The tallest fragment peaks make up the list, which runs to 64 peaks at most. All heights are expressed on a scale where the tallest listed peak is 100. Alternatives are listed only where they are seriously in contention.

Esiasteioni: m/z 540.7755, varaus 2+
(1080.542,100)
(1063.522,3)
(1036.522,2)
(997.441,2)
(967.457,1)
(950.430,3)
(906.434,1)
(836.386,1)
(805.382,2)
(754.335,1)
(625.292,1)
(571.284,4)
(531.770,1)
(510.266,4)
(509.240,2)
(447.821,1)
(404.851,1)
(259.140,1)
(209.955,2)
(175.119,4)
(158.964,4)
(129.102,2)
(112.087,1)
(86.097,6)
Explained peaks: 175.119 = y1 +R, 510.266 = y4 +AYT, 625.292 = y5 +D, 754.335 = y6 +E, 967.457 = y8 +GR, 571.284 = b5, 805.382 = b7 +AY, 906.434 = b8 +T, 259.140 = y2-NH3, 950.430 = y8-NH3, 531.770 = parent-H2O^2+, 1080.542 = parent, 86.097 = L/I immonium, 112.087 = R-NH3 immonium
Putative peptide: IGREDAYTR
Confidence: secure, 99%
Lower-ranked matches: none
PTMs: none; Error: +0.4 ppm; Share of listed intensity explained: 87%; Bond coverage: 6 of 8; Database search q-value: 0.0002; Source protein: (R)-citramalate synthase (cimA, A0A2K5AS34); Organism: Candidatus Nitrosocaldus

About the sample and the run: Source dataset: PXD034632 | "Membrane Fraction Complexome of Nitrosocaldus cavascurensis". Taxon: Candidatus Nitrosocaldus cavascurensis. Experimental condition: material: cell membrane fraction; medium: freshwater medium with 1 mM ammonium chloride and 1 mM pyruvate; setting: bioreactor batch culture at 68 °C, pH 7.0; extract: n-dodecyl-beta-D-maltoside solubilized membrane proteins, blue-native PAGE gel bands. The enzyme used for digestion was trypsin. The data come from Q Exactive HF. Processing: isotope clusters collapsed and converted to charge 1; other peaks left as measured.